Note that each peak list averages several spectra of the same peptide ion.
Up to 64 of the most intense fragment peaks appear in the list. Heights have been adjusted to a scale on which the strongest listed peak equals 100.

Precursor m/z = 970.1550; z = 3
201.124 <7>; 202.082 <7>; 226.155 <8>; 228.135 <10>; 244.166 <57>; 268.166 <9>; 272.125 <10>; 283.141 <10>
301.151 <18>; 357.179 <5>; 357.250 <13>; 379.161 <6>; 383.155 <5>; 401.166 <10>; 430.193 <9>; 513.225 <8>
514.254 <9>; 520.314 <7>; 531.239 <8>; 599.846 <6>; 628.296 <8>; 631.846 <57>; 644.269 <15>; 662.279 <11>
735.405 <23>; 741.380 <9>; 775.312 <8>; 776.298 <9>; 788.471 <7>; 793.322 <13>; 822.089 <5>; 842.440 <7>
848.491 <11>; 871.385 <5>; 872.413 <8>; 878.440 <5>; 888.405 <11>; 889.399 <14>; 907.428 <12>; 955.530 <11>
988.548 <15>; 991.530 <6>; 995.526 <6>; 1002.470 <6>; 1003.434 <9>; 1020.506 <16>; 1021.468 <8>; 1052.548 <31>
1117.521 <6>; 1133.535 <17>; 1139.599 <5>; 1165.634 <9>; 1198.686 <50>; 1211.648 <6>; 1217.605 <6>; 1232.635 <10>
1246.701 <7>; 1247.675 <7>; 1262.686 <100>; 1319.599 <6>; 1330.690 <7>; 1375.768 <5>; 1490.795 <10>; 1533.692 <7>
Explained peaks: 201.124 is IS internal, 202.082 is b2, 226.155 is y2-H2O, 228.135 is NL internal, 244.166 is y2, 268.166 is PLG internal, 283.141 is b3-H2O, 301.151 is b3, 357.179 is NLE internal, 357.250 is y3, 379.161 is SQY internal, 430.193 is b4, 520.314 is y4, 531.239 is b5, 599.846 is y11-CH4SO 2+, 631.846 is y11 2+, 644.269 is b6-H2O, 662.279 is b6, 735.405 is y6, 775.312 is b7-H2O, 776.298 is b7-NH3, 793.322 is b7, 848.491 is y7, 988.548 is y9-CH4SO, 995.526 is y8, 1052.548 is y9, 1165.634 is y10, 1198.686 is y11-CH4SO, 1262.686 is y11, 1375.768 is y12, 1533.692 is b14
Suggested sequence: NSVETMMVNLEGVEIPLGM[Oxidation]ISQYLPK (very strong)
Modifications: oxidation on M19
Calculated monoisotopic mass: 2907.4432 Da
Matched intensity: 67%
Backbone bonds with an ion: 16 of 25
Order not shown by the fragments: N1-S2, V8-E14, S21-Q22, P25-K26

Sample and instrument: Organism: Escherichia coli. The spectra were recorded with HCD fragmentation.